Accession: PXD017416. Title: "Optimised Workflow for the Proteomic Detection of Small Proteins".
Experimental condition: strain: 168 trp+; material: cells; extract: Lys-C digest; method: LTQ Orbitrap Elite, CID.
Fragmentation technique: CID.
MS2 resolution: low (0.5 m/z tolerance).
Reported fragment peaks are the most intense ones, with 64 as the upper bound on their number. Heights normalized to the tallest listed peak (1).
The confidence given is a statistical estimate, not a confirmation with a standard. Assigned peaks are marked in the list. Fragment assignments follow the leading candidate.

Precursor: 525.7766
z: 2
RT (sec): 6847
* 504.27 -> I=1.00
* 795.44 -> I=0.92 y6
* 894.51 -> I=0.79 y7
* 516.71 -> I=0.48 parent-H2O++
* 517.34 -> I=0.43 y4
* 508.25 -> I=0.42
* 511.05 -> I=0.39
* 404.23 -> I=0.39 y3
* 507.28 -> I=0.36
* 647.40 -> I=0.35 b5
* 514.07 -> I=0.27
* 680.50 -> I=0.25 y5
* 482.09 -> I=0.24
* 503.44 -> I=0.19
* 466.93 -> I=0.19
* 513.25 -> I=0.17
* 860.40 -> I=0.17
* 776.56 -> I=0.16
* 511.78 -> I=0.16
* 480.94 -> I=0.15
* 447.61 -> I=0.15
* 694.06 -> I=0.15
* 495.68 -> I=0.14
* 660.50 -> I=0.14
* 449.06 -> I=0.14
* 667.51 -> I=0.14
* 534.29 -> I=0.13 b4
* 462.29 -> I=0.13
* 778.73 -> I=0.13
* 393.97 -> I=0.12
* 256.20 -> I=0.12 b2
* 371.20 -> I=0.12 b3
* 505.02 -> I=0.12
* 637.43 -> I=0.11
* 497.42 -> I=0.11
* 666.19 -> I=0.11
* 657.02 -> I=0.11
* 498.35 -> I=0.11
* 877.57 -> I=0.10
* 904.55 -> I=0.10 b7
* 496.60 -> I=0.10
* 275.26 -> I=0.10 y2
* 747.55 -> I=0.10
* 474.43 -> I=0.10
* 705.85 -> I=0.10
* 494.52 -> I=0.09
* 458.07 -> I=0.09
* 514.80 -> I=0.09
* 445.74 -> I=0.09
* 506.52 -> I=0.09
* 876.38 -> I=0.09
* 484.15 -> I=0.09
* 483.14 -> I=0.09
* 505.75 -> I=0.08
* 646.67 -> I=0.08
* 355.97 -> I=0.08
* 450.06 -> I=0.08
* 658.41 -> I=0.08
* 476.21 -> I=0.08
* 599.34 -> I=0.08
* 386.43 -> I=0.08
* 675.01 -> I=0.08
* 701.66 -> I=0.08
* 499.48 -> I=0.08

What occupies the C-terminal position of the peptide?
Lysine, K.

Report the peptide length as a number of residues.
8 residues.

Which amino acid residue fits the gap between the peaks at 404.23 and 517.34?
It works out to 113.11, which fits leucine or isoleucine (L/I) (residue mass 113.08).

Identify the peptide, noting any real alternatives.
- (carb)-IVDYIEQK (0.85)

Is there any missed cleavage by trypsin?
No missed sites.

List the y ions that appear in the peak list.
y2, y3, y4, y5, y6 and y7.